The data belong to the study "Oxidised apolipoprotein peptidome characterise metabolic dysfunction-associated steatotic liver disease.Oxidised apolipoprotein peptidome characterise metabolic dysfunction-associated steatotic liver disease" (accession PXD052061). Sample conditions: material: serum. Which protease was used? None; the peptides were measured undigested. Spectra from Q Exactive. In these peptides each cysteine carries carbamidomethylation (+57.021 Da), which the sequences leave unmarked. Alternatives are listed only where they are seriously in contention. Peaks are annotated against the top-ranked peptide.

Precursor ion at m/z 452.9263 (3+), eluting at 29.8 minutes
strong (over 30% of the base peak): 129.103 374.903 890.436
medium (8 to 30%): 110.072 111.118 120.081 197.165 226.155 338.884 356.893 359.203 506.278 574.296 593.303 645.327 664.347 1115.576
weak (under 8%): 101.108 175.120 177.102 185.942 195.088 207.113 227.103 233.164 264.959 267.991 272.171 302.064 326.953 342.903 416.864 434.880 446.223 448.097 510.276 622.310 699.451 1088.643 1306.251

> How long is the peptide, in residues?
Residues: 12.

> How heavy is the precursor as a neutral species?
The neutral mass is 1355.757 Da, from (m/z − 1.00728) × 3.

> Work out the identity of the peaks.
* 101.11 = a1
* 120.08 = Imm-F
* 175.12 = y1
* 272.17 = y2
* 359.20 = y3
* 506.28 = y4
* 593.30 = y5
* 664.35 = y6
* 890.44 = y8
* 1115.58 = y10

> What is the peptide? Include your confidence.
KIPKPEASFSPR
Estimated probability: 99%

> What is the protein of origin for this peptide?
Inter-alpha-trypsin inhibitor heavy chain H4 (ITIH4, Q14624), residues 633 to 644.

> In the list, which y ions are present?
y1, y2, y3, y4, y5, y6, y8 and y10.

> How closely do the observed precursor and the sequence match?
The expected m/z is 452.9260, making the error +0.7 ppm.